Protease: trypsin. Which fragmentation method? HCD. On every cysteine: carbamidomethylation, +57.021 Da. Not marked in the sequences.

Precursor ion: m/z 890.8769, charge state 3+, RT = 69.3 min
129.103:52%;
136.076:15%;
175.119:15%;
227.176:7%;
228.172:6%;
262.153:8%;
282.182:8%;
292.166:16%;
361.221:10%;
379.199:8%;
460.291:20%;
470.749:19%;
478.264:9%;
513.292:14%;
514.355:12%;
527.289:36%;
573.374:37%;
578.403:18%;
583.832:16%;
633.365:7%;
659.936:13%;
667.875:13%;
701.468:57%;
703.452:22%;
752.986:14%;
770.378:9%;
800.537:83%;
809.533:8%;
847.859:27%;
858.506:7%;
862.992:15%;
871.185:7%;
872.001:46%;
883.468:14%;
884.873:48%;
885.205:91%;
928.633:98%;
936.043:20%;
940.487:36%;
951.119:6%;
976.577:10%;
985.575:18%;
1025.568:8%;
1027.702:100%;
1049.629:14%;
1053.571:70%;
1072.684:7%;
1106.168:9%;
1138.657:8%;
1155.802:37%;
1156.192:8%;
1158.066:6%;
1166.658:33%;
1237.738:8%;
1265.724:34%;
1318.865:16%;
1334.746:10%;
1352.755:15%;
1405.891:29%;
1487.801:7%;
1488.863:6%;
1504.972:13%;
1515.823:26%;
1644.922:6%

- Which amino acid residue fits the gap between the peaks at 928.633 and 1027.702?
  The interval measures 99.069 and matches valine (V), residue mass 99.068.

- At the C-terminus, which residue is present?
  Arginine, written R.

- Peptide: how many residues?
  It contains 24 residues.

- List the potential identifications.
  {"EGANREILGIIVSYKVKVKLVVSR": "confident"}

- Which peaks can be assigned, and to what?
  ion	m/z
imm Y	136.076
y1	175.119
internal IL	227.176
internal KV	228.172
y2	262.153
internal YK	292.166
y3	361.221
internal SYK	379.199
y4	460.291
b9 2+	470.749
y9 2+	514.355
b10 2+	527.289
y5	573.374
y10 2+	578.403
b11 2+	583.832
b12 2+	633.365
y11 2+	659.936
b13-H2O 2+	667.875
y6	701.468
y12 2+	703.452
y13 2+	752.986
b7	770.378
y7	800.537
y14 2+	809.533
y23 3+	847.859
b16-H2O 2+	862.992
b16 2+	872.001
b8	883.468
parent-H2O 3+	884.873
parent-NH3 3+	885.205
y8	928.633
b17 2+	936.043
b9	940.487
y17 2+	951.119
b18-H2O 2+	976.577
b18 2+	985.575
y9	1027.702
b19 2+	1049.629
b10	1053.571
b20 2+	1106.168
a11	1138.657
y10	1155.802
b11	1166.658
a12	1237.738
b12	1265.724
y11	1318.865
b13-H2O	1334.746
b13	1352.755
y12	1405.891
y13	1504.972
b14	1515.823